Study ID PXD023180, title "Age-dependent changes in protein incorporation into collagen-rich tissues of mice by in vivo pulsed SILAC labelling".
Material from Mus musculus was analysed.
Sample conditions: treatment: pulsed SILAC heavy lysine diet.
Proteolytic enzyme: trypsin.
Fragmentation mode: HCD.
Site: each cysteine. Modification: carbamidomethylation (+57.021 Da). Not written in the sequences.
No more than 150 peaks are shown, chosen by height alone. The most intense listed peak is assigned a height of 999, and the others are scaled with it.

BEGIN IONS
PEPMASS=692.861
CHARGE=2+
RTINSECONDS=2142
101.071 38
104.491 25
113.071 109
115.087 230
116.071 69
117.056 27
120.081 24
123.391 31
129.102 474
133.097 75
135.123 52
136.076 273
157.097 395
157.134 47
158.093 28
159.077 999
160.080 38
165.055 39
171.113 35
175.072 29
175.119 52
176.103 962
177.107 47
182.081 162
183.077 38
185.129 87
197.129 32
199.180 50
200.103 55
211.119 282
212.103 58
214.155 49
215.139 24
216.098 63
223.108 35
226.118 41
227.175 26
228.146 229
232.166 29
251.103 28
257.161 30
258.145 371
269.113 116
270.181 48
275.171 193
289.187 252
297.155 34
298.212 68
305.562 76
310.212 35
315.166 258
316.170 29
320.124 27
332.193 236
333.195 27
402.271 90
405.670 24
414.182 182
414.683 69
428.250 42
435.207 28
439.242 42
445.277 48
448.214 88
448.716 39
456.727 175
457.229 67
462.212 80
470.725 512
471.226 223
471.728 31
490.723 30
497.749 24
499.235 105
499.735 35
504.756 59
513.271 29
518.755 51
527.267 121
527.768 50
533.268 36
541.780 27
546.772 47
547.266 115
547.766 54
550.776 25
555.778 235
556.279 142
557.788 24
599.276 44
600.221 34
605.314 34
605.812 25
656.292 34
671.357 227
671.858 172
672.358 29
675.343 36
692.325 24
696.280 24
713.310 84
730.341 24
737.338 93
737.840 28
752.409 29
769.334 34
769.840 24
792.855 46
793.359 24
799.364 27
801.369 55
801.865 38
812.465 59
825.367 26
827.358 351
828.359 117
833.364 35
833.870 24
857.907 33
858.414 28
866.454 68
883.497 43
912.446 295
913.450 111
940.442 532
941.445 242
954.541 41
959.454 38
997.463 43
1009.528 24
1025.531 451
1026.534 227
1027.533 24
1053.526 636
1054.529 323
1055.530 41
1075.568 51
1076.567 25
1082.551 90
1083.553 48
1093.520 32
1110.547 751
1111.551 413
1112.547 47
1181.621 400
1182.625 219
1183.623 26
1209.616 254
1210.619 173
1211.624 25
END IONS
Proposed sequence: ARPNCGGNLLGVR(cit) (very likely)
Chemical formula: C56H97N21O18S
Calculated monoisotopic mass: 1383.7041 Da
Cleavages seen: 10 of 12
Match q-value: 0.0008
Protein match: Aggrecan core protein (Acan, Q61282)
Position in protein: 314-326
Taxon: Mus musculus
Observed mass: 1383.707 Da
Order not fixed by the main ion series: A1-R2, P3-N4
Identified fragments: 129.102 is internal-GV-CO, 157.097 is internal-GV, 158.093 is y1-H2O, 159.077 is y1-NH3, 160.080 is y1-NH3+i, 171.113 is internal-LG, 176.103 is y1, 177.107 is y1+i, 199.180 is internal-LL-CO, 211.119 is b2-NH3, 212.103 is internal-PN, 227.175 is internal-LL, 228.146 is b2, 257.161 is y2-H2O, 258.145 is y2-NH3, 270.181 is internal-LGV, 275.171 is y2, 315.166 is y3-NH3, 316.170 is y3-NH3+i, 332.193 is y3, 333.195 is y3+i, 405.670 is b8-NH3(2+), 414.182 is b8(2+), 414.683 is b8(2+)+i, 428.250 is y4-NH3, 439.242 is b4, 445.277 is y4, 462.212 is b9-NH3(2+), 470.725 is b9(2+), 471.226 is b9(2+)+i, 471.728 is b9(2+)+2i, 518.755 is b10-NH3(2+), 527.267 is b10(2+), 527.768 is b10(2+)+i, 546.772 is b11-H2O(2+), 547.266 is b11-NH3(2+), 547.766 is b11-NH3(2+)+i, 555.778 is b11(2+), 556.279 is b11(2+)+i, 599.276 is b5, 600.221 is internal-PNCGGN, 605.314 is b12(2+), 605.812 is b12(2+)+i, 656.292 is b6, 713.310 is b7, 799.364 is a8, 827.358 is b8, 828.359 is b8+i, 912.446 is a9, 913.450 is a9+i, 940.442 is b9, 941.445 is b9+i, 1025.531 is a10, 1026.534 is a10+i, 1027.533 is a10+2i, 1053.526 is b10, 1054.529 is b10+i, 1055.530 is b10+2i, 1082.551 is a11, 1083.553 is a11+i, 1093.520 is b11-NH3, 1110.547 is b11, 1111.551 is b11+i, 1112.547 is b11+2i, 1181.621 is a12, 1182.625 is a12+i, 1183.623 is a12+2i, 1209.616 is b12, 1210.619 is b12+i, 1211.624 is b12+2i